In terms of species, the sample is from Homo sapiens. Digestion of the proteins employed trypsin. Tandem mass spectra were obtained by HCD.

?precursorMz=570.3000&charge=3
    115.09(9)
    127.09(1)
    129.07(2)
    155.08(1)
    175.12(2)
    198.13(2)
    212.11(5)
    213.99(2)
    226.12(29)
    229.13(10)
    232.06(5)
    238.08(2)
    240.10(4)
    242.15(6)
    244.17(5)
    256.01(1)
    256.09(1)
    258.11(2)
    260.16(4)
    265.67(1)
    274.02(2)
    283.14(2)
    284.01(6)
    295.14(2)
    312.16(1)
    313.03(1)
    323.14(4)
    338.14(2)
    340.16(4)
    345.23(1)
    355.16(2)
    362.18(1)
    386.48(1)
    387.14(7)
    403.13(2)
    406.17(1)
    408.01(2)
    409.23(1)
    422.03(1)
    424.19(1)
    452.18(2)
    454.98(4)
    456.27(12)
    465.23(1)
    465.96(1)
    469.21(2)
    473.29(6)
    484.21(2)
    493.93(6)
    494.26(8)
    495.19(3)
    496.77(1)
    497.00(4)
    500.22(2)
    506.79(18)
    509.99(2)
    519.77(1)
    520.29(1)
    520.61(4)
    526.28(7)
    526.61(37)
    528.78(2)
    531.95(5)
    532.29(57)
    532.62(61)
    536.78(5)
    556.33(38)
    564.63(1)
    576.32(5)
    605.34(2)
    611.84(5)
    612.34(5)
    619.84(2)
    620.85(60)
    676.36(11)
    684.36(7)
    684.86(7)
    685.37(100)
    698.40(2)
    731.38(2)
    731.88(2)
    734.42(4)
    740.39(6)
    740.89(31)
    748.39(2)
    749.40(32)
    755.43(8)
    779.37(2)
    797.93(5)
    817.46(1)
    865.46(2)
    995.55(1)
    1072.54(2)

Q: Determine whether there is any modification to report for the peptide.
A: No modifications to list.

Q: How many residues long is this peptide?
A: Length: 17 residues.

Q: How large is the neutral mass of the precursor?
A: Neutral mass = 3 × (m/z − 1.00728) = 1707.878 Da.

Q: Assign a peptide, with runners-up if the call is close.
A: GGPQEEVTRGPQGALGR (prob. 99%)

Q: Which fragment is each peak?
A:
* 127.09 = internal-GP-CO
* 129.07 = internal-GA
* 155.08 = internal-GP
* 175.12 = y1
* 198.13 = internal-PQ-CO
* 212.11 = b3
* 226.12 = internal-PQ
* 240.10 = internal-QE-H2O
* 242.15 = internal-GAL
* 258.11 = internal-QE
* 283.14 = internal-GPQ
* 323.14 = b4-NH3
* 345.23 = y3
* 355.16 = internal-PQE
* 452.18 = b5-NH3
* 456.27 = y9++
* 469.21 = b5
* 473.29 = y5
* 484.21 = internal-PQEE
* 506.79 = y10++
* 532.29 = y15+++
* 532.62 = y15+++ isotope
* 556.33 = y11++
* 564.63 = precursor-NH3+++
* 611.84 = y12-H2O++
* 612.34 = y12-NH3++
* 620.85 = y12++
* 676.36 = y13-H2O++
* 685.37 = y13++
* 698.40 = y7
* 740.89 = y14-NH3++
* 749.40 = y14++
* 755.43 = y8
* 797.93 = y15++
* 995.55 = y10-NH3